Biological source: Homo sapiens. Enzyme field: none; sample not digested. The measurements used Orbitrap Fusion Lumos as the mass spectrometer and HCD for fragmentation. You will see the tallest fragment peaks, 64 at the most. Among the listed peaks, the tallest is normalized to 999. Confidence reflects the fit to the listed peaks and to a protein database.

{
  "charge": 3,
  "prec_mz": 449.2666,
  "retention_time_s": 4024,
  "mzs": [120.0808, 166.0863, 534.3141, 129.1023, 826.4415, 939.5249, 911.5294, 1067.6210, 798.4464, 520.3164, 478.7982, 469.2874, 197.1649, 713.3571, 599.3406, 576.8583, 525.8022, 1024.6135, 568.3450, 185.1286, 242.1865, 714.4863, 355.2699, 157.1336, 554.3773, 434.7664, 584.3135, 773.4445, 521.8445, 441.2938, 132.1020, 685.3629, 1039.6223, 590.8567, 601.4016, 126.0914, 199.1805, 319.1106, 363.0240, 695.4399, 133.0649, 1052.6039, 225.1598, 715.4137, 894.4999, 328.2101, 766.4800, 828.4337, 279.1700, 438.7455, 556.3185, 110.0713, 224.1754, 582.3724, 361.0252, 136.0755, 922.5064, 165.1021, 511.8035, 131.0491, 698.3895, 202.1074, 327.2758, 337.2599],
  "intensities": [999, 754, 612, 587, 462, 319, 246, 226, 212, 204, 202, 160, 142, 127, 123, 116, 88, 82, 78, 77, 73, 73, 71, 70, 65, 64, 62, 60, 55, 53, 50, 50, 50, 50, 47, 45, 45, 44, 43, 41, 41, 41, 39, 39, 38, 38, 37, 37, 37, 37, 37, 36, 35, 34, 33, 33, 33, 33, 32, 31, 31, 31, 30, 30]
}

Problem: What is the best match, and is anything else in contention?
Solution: KIIEDLRAQIF
Match confidence: near certain

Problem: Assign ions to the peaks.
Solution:
- immonium F, 120.0808
- y1, 166.0863
- b2-H2O, 224.1754
- b2-NH3, 225.1598
- b2, 242.1865
- y2, 279.1700
- a3, 327.2758
- b3-H2O, 337.2599
- b3, 355.2699
- b7²⁺, 434.7664
- internal LRAQ, 469.2874
- b9-NH3²⁺, 525.8022
- b9²⁺, 534.3141
- b10²⁺, 590.8567
- b5, 599.3406
- a9, 1039.6223
- b9, 1067.6210

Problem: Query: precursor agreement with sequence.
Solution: The mass error is +1.1 ppm, as the calculated m/z is 449.2661.

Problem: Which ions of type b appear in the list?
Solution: b2, b3, b5, b7, b9 and b10.